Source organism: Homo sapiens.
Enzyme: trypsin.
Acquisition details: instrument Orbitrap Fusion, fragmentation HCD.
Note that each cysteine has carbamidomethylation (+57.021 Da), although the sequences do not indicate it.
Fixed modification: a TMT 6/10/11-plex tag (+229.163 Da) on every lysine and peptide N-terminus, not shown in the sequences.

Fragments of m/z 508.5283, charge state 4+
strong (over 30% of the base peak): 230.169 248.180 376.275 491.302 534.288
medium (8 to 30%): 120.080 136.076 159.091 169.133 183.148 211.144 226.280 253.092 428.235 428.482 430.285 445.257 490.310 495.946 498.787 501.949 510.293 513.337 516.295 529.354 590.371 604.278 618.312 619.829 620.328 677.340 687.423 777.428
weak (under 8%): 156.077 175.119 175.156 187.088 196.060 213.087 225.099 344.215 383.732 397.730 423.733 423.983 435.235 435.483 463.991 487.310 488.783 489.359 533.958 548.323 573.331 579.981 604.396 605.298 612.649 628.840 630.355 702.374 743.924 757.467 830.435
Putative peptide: SQAWQPLVEGSENK
Confidence: 90%
Also possible: n/a
Molecular formula: C84[13C]8H145N21[15N]2O28 | Calculated monoisotopic mass: 2030.0838 Da | Explained intensity: 21% | Cleavages seen: 6 of 13 | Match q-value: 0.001 | Species: Homo sapiens | Residues the ladder does not order: S1-Q2, P6-E12
Peak assignments: 376.275 is y1; 490.310 is y2; 445.257 is b2; 516.295 is b3; 702.374 is b4; 830.435 is b5; 428.235 is b2-17; 159.091 is immonium W; 230.169 is tag ion